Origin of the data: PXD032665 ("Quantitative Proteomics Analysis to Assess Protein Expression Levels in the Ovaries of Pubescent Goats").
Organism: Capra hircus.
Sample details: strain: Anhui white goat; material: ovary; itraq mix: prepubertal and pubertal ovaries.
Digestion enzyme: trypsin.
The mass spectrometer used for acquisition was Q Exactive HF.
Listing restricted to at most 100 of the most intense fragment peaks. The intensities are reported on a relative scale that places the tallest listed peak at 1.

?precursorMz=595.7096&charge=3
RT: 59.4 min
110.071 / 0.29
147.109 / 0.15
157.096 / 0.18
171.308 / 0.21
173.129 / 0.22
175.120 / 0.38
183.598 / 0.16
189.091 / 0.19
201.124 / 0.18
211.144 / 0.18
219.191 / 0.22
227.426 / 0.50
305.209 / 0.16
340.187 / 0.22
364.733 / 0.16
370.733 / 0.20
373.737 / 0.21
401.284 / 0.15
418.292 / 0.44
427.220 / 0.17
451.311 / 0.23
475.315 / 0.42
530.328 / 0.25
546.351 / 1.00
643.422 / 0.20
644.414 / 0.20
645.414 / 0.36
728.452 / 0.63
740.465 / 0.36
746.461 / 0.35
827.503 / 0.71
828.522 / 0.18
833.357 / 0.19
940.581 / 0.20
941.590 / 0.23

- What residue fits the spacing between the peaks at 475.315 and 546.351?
  The distance between the peaks is 71.036, which fits the residue mass of alanine (A), 71.037.

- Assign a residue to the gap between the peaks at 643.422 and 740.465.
  Here the gap is 97.043, a match for proline (P) with its residue mass of 97.053.

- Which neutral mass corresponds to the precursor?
  Take the m/z, subtract 1.00728, multiply what remains by 3, and you get 1784.107 Da.

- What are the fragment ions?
  y1 +R	175.12
y3 +LI	401.28
y4 +E	530.33
y5 +L	643.42
y6 +P	740.47
y6²⁺	370.73
y7 +S	827.50
y8 +I	940.58
b1 +(+304.21)-L	418.29
b2 +G	475.32
b3 +A	546.35
b4 +V	645.41
b5 +T	746.46
b5-H2O	728.45
internal PL	211.14
internal PLE	340.19
whole tag	305.21
y8 13C	941.59

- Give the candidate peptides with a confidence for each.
  * (+304.21)-LGAVTVISPLELIR - firm

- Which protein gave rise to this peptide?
  Mitochondrial glutathione transporter SLC25A40 (LOC102176015, A0A452EM54), residues 153 to 166 (not unique: other genes encoding it, 1).

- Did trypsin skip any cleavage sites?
  None.

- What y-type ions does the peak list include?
  y1, y3, y4, y5, y6, y7 and y8.